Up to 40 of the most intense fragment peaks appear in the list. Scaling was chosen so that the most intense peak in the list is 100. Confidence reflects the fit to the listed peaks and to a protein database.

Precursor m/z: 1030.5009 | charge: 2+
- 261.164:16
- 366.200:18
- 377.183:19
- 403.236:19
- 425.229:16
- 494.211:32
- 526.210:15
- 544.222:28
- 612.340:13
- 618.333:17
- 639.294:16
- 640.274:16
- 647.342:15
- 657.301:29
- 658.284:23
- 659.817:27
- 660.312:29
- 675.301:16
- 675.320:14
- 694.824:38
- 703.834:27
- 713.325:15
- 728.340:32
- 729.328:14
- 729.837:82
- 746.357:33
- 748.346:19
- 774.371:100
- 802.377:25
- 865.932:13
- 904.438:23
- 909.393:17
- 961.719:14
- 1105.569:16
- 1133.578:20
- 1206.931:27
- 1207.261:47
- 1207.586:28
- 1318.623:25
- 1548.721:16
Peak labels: y3 at 366.200 | b6 at 675.320 | b7 at 746.357 | b12 at 1318.623 | b5-H2O at 544.222 | b6-H2O at 657.301 | b6-NH3 at 658.284 | b7-H2O at 728.340 | b7-NH3 at 729.328 | SAAF internal at 377.183 | AAFI internal at 403.236
Top hit: NQMSTIAGDC[Propionamide]LLSAAFIAY, low

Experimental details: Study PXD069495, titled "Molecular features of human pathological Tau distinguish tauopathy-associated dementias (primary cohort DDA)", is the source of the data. The origin of the sample is Homo sapiens. Sample details: material: cerebral cortex; clinical group: Alzheimer disease; extract: sarkosyl-insoluble fraction. The proteins were cleaved with trypsin. The mass spectrometer was timsTOF Pro.